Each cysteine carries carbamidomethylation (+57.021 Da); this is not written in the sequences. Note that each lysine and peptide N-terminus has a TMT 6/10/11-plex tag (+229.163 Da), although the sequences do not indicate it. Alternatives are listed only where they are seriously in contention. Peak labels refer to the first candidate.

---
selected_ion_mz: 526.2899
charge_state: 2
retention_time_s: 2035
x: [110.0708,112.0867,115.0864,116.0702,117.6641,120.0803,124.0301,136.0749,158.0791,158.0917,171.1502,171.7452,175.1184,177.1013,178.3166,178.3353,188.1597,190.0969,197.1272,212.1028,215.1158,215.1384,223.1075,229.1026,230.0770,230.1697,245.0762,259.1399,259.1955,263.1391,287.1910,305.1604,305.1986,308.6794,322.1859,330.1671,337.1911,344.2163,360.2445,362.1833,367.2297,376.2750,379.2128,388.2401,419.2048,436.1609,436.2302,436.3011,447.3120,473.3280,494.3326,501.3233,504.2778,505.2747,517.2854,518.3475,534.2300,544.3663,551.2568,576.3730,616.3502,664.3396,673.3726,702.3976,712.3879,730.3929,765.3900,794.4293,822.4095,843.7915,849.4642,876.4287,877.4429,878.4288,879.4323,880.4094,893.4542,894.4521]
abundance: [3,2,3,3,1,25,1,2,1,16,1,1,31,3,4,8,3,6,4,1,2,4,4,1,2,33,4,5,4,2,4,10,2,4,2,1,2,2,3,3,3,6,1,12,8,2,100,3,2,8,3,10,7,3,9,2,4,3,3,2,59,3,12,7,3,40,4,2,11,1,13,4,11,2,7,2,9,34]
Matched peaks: 175.1184 [y1], 322.1859 [y2], 379.2128 [y3], 436.2302 [y4], 551.2568 [y5], 664.3396 [y6], 765.3900 [y7], 287.1910 [b1], 388.2401 [b2], 501.3233 [b3], 616.3502 [b4], 673.3726 [b5], 730.3929 [b6], 158.0917 [y1-NH3], 305.1604 [y2-NH3], 362.1833 [y3-NH3], 419.2048 [y4-NH3], 534.2300 [y5-NH3], 712.3879 [b6-H2O], 259.1955 [a1], 360.2445 [a2], 473.3280 [a3], 702.3976 [a6], 517.2854 [prec-H2O++], 197.1272 [TL-H2O internal], 215.1384 [TL internal], 230.0770 [DGG internal], 330.1671 [TLD internal], 112.0867 [imm R-NH3], 120.0803 [imm F], 230.1697 [whole tag]
What it could be:
- GTLDGGFR [0.99]
Mods: only the fixed ones; Error: -0.8 ppm; Bonds covered: 7 of 7; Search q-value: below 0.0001; Protein: Chondroitin sulfate proteoglycan 4 (CSPG4, Q6UVK1); Taxon: Homo sapiens

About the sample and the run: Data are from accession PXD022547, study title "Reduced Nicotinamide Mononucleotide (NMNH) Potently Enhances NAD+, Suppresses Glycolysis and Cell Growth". The sample was obtained from Homo sapiens. Cleavage enzyme: trypsin. Acquired on Orbitrap Fusion Lumos with HCD.